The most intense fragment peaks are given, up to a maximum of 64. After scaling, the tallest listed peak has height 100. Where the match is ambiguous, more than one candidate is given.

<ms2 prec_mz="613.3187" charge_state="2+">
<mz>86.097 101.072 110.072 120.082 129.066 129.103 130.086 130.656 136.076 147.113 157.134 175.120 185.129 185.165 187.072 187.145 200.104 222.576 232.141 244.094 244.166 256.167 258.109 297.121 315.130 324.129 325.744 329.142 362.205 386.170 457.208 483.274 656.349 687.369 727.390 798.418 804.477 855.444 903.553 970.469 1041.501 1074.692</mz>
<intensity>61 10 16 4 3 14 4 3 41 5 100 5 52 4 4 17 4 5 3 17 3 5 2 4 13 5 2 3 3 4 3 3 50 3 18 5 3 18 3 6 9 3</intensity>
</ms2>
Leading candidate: AIADGAAPNNVGR (prob. 99%)
Mods: none
Elemental formula: C50H84N18O18
Calculated mass: 1224.6211 Da
Explained intensity: 71%
Protein match: Alanine--tRNA ligase (ALA1, A0A8S8ZG11)
Peptide ends: one end was not made by the enzyme
Order not fixed by the main ion series: A1-I2, P8-V11
Fragment annotation:
m/z 86.097: imm(L/I)
m/z 101.072: internal GA-CO
m/z 129.066: internal GA
m/z 157.134: a2
m/z 175.120: y1
m/z 185.129: b2
m/z 187.072: internal AD
m/z 200.104: internal GAA
m/z 232.141: y2
m/z 244.094: internal ADG
m/z 256.167: b3
m/z 315.130: internal ADGA
m/z 656.349: y6
m/z 727.390: y7
m/z 798.418: y8
m/z 855.444: y9
m/z 970.469: y10
m/z 1041.501: y11

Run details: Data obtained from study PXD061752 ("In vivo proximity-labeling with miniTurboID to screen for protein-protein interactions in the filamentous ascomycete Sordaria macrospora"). The origin of the sample is Sordaria macrospora. Experimental condition: material: mycelium, biotin affinity-enriched proteins; medium: Biomalt maize medium. enzyme=trypsin. MS instrument: Q Exactive HF. Note that fragments of known charge are reported as if singly charged.